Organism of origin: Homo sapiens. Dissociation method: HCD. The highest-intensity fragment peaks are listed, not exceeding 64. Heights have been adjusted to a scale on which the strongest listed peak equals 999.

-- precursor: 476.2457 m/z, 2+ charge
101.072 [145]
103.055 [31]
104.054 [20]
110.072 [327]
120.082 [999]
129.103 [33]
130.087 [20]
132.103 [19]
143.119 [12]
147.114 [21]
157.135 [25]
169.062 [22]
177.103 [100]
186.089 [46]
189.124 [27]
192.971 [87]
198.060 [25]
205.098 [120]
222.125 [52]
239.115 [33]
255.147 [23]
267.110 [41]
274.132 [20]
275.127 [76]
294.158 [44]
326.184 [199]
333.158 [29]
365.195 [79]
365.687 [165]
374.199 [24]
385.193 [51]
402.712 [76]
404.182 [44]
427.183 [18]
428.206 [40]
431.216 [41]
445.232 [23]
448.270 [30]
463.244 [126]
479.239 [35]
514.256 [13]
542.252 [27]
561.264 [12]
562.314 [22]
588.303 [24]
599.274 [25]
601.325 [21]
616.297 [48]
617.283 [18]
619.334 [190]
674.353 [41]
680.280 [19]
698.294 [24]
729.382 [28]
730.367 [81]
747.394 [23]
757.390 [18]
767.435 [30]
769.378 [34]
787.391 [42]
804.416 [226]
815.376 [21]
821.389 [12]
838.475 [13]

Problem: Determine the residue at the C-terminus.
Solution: Residue: leucine or isoleucine (L/I).

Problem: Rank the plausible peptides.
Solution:
* FGQGVHHGL, probability 99%

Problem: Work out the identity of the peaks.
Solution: 132.103 y1 | 189.124 y2 | 326.184 y3 | 463.244 y4 | 562.314 y5 | 619.334 y6 | 747.394 y7 | 374.199 y7++ | 804.416 y8 | 402.712 y8++ | 205.098 b2 | 333.158 b3 | 445.232 y4-H2O | 730.367 y7-NH3 | 365.687 y7-NH3++ | 787.391 y8-NH3 | 177.103 a2 | 186.089 int(GQ) | 275.127 int(HH) | 294.158 int(GVH) | 431.216 int(GVHH) | 101.072 Q immonium | 110.072 H immonium | 120.082 F immonium